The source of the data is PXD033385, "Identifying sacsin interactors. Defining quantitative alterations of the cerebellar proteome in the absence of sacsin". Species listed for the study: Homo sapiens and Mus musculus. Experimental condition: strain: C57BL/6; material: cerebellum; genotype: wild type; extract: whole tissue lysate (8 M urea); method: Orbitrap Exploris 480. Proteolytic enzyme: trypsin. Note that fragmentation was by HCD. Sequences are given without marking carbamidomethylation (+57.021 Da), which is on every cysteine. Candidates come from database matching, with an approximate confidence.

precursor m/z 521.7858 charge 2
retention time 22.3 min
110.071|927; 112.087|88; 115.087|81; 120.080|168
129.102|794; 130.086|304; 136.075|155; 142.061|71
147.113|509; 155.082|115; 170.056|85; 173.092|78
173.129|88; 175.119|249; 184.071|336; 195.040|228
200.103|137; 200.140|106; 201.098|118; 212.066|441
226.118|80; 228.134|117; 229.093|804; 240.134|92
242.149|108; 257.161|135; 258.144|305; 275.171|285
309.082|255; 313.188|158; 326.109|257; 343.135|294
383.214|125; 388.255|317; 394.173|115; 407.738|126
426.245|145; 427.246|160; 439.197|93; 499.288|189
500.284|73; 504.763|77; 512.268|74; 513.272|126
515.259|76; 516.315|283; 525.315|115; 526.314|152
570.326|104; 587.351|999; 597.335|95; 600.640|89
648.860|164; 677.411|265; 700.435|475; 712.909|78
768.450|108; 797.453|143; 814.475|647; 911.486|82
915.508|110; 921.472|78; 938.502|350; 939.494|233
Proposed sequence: NNNLVANVGK
Chance of being right: 75%
Could also be: something else, probability 25%
Observed mass: 1041.557 Da
Ions assigned:
ion	m/z
y1-H2O	129.102
y1-NH3	130.086
y1	147.113
a2	201.098
b2-NH3	212.066
b2	229.093
b3-NH3	326.109
b3	343.135
y8^2	407.738
b4-NH3	439.197
precursor-NH3^2	513.272
y6-NH3	570.326
y6	587.351
y7	700.435
y8-NH3	797.453
y8	814.475
y9-NH3	911.486